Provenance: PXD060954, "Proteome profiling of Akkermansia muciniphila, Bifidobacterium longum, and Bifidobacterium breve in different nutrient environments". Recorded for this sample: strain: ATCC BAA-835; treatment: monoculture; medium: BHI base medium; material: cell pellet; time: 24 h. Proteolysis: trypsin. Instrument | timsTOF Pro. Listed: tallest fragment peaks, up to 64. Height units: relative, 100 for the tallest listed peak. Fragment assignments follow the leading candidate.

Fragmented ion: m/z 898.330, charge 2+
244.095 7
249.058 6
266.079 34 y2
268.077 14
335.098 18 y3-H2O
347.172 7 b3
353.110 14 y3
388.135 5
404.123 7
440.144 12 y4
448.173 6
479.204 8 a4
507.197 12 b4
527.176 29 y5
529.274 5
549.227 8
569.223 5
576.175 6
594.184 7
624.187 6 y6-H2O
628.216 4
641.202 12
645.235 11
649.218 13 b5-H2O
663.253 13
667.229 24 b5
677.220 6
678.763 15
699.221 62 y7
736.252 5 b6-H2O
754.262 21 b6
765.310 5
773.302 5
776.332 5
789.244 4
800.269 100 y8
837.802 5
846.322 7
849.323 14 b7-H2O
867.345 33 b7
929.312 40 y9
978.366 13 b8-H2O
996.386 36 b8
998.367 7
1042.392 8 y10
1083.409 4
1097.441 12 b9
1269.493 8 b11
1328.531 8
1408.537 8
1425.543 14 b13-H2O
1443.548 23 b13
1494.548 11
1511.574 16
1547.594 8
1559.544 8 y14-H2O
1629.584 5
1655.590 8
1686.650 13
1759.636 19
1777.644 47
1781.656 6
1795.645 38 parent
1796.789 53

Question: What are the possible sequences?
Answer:
* FAQC[Carbamidomethyl]C[Carbamidomethyl]SLETGDSSSC[Carbamidomethyl]S, secure

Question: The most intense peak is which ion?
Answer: The m/z 800.269 peak is y8, meaning the last 8 residues (TGDSSSCS), charge 1+.

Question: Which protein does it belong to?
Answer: Thioesterase superfamily protein (Amuc_0775, B2UQ75), residues 140 to 155.

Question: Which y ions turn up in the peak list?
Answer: y2, y3, y4, y5, y7, y8, y9 and y10.